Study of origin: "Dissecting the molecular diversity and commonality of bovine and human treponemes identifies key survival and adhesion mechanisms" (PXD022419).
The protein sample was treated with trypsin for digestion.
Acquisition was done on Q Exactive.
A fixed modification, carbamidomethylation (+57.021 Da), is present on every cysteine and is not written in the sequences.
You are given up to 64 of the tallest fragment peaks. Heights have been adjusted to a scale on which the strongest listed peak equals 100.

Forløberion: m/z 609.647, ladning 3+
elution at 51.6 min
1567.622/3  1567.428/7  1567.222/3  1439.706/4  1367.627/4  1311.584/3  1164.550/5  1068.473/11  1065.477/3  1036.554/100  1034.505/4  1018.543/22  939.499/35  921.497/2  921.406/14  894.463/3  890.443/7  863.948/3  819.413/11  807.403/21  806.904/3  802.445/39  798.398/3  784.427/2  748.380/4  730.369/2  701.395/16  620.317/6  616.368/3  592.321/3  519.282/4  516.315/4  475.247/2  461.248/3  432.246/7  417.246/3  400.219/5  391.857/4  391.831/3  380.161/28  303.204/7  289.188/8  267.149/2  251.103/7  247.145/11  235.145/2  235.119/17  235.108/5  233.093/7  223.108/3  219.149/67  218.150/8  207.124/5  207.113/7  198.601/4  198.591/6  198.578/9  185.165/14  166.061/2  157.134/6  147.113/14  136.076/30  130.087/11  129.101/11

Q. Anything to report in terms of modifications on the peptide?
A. No reportable modification.

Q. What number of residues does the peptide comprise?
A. Length: 16 residues.

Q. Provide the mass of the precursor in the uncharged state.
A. 1825.919 Da; that is (m/z − 1.00728) times 3.

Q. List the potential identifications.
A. FVYSFFPHTGQVQAAK (prob. 0.99)

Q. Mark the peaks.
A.
ion	m/z
y10	1036.554
a2	219.149
y8	802.445
y9	939.499
imm. Y	136.076
y10-H2O	1018.543
internal-PH	235.119
y7	701.395
y1	147.113
b2	247.145
y1-NH3	130.087
y2	218.150
y3	289.188
internal-YS	251.103
internal-YS-H2O	233.093
internal-SF-CO	207.113
internal-PHTGQV	620.317
internal-SF	235.108
y4-NH3	400.219
internal-PH-CO	207.124
y5	516.315
internal-YS-CO	223.108
y9-H2O++	461.248
y4	417.246
y11++	592.321
y9-H2O	921.497
y8-H2O	784.427

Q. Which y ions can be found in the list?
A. y1, y2, y3, y4, y5, y7, y8, y9, y10 and y11.